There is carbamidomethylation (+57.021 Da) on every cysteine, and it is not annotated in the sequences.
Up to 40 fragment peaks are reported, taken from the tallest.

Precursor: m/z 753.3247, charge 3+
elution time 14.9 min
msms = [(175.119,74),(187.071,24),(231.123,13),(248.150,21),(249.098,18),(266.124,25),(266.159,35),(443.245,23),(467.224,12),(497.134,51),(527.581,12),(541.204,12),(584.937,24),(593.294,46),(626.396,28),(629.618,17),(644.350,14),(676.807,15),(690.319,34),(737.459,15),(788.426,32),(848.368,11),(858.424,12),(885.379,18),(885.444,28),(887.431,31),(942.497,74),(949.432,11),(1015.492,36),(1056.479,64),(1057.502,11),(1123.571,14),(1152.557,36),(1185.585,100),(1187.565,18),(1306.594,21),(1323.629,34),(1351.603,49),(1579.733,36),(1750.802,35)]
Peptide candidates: {"HKHTEDHVETHVENGSTADD": "fairly high"}
Chemical formula: C91H136N30O38
Intensity explained: 16%
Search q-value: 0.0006
Observed mass: 2256.952 Da
Order not fixed by the main ion series: H1-K2, H3-H7, V8-H11, V12-E13, N14-G15, S16-D20
Assigned peaks: b2-H2O = 248.150; b2 = 266.159; b7 = 885.379; b11 = 1351.603; b13 = 1579.733; b15 = 1750.802

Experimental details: Organism of origin: Schistosoma mansoni. Experimental condition: material: male head; time: adult, 45 days after mouse infection; sex: male. The peptides result from digestion with trypsin.